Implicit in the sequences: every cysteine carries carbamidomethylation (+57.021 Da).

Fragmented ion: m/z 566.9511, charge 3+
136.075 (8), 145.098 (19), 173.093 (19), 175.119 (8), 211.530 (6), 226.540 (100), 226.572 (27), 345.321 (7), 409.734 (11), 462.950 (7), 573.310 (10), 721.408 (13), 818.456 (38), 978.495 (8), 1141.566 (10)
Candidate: TAANSIYCPPHLQAR, probability 90%
PTMs: only the fixed ones
Monoisotopic mass: 1697.8308 Da
Matched intensity: 50%
Bond coverage: 6 of 14
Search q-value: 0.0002
Order taken from the database: T1-A2, A3-I6, P10-A14
Peaks accounted for:
  175.119 y1
  721.408 y6
  818.456 y7
  409.734 y7(2+)
  978.495 y8
  1141.566 y9
  173.093 b2
  145.098 a2
  573.310 internal PPHLQ
  136.075 imm(Y)

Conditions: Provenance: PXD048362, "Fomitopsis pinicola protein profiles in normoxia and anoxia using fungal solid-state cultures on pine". Sample from Fomitopsis pinicola. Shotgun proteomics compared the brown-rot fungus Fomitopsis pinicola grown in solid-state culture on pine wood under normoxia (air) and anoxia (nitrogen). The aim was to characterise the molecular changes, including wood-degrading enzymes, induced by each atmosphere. Protease: trypsin. Acquired on Orbitrap Exploris 480.